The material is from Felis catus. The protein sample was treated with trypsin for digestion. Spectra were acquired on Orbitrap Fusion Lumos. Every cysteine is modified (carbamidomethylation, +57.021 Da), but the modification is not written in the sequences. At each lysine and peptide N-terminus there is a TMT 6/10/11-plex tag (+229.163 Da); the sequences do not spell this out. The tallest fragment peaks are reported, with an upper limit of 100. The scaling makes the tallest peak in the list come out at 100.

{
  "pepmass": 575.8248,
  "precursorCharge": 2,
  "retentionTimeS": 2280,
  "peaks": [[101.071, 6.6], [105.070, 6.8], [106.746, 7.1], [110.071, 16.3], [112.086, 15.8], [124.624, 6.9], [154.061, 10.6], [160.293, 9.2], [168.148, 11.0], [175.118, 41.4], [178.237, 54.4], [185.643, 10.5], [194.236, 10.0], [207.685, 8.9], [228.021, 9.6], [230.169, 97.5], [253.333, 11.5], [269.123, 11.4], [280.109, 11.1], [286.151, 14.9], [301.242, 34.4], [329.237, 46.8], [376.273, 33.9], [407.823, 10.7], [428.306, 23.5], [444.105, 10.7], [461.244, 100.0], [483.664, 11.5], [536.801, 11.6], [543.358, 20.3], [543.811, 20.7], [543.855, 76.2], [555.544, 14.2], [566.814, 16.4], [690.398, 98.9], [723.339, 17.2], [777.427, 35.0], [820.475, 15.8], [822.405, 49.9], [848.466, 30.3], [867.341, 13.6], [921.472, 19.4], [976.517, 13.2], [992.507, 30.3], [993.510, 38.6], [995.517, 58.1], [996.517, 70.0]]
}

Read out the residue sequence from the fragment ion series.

Precursor: m/z 575.8248; charge: 2+; neutral mass: 1149.635 Da.

y ladder from the C-terminus, baseline water + proton = 19.018:
y1 175.118: +156.100 = R
y(n) 461.244: +286.126 = a gap (residues unknown)
y(n) 723.339: +262.095 = maybe D + F, or M + M; order not shown
y(n) 822.405: +99.066 = V
From the end of the y ladder to the whole peptide (MH+): 328.24 = V with the terminal +229.16

b series, reading in from the N-terminus, initial value a proton (1.007):
b1 329.237: +328.230 = V with the terminal +229.16
b2 428.306: +99.069 = V
b4 690.398: +262.092 = maybe D + F, or M + M; order not shown
b5 777.427: +87.029 = S
b6 848.466: +71.039 = A
b7 976.517: +128.051 = Q
Taking water and the last b ion from MH+ leaves 156.11 = R

The steps fix VV(262.092 Da)SAQR, where a mass stands for residues that they leave open.

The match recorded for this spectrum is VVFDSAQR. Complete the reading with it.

262.092 Da is FD, whose residues add up to 262.095.
Whole peptide: calculated 1149.635 Da, measured 1149.635.

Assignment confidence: almost certain, 99%
Matched peaks:
Q immonium 101.071
R-NH3 immonium 112.086
y1 175.118
whole tag 230.169
y2-NH3 286.151
a1 301.242
b1 329.237
b2 428.306
y4 461.244
precursor-H2O(2+) 566.814
b4 690.398
y6 723.339
b5 777.427
a6 820.475
y7 822.405
b6 848.466
b7 976.517